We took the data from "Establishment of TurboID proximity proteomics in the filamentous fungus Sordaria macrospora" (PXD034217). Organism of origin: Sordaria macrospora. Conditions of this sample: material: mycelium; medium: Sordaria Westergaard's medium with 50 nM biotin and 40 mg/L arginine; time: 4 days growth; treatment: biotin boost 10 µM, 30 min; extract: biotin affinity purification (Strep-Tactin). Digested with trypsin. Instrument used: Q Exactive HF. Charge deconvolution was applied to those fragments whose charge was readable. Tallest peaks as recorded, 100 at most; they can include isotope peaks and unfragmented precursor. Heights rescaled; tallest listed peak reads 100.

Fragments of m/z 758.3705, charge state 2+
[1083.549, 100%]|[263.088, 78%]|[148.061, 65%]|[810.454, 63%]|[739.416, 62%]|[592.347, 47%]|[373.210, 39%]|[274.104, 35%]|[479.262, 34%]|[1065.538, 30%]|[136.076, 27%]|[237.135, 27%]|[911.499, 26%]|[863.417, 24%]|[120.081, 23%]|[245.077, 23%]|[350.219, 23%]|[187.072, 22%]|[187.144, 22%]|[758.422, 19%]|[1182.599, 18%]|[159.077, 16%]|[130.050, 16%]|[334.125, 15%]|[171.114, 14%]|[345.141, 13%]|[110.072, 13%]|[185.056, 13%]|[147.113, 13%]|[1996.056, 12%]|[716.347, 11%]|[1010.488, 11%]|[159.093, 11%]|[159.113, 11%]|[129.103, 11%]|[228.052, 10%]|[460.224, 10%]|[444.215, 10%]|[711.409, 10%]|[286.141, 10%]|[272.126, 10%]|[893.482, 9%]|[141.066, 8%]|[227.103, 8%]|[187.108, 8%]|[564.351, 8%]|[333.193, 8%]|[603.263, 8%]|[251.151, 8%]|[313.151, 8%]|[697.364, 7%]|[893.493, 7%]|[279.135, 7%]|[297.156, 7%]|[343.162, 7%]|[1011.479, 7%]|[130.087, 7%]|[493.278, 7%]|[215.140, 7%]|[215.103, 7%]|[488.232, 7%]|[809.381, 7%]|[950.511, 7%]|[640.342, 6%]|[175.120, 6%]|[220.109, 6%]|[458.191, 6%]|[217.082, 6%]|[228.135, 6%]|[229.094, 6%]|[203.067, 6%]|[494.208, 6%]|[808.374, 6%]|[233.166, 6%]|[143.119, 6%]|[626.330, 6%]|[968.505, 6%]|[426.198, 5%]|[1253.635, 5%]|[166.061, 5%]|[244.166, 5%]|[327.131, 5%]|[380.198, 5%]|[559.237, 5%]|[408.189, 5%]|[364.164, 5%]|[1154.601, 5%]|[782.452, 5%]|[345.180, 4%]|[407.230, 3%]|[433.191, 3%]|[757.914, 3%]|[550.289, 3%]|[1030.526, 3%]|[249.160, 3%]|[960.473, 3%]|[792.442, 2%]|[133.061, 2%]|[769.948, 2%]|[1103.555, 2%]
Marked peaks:
| m/z | ion |
|---|---|
| 148.061 | y1+ |
| 263.088 | y2+ |
| 334.125 | y3+ |
| 433.191 | y4+ |
| 237.135 | b2+ |
| 350.219 | b3+ |
| 479.262 | b4+ |
| 592.347 | b5+ |
| 739.416 | b6+ |
| 810.454 | b7+ |
| 911.499 | b8+ |
| 1083.549 | b10+ |
| 130.050 | y1-H2O+ |
| 245.077 | y2-H2O+ |
| 792.442 | b7-H2O+ |
| 893.493 | b8-H2O+ |
| 950.511 | b9-H2O+ |
| 1065.538 | b10-H2O+ |
| 564.351 | a5+ |
| 141.066 | TG-H2O internal |
| 143.119 | VA-CO internal |
| 159.077 | TG internal |
| 171.114 | VA internal |
| 187.072 | AD internal |
| 187.108 | DV-CO internal |
| 215.103 | DV internal |
| 251.151 | HL internal |
| 272.126 | GDV internal |
| 274.104 | TGD internal |
| 286.141 | DVA internal |
| 343.162 | GDVA internal |
| 345.141 | ATGD internal |
| 493.278 | HLEL internal |
| 110.072 | imm H |
| 120.081 | imm F |
Assignment: VHLELFATGDVADE, 99%
Precursor error: +0.8 ppm
Intensity explained: 61%
Bonds covered: 11 of 13
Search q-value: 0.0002
Taxon: Sordaria macrospora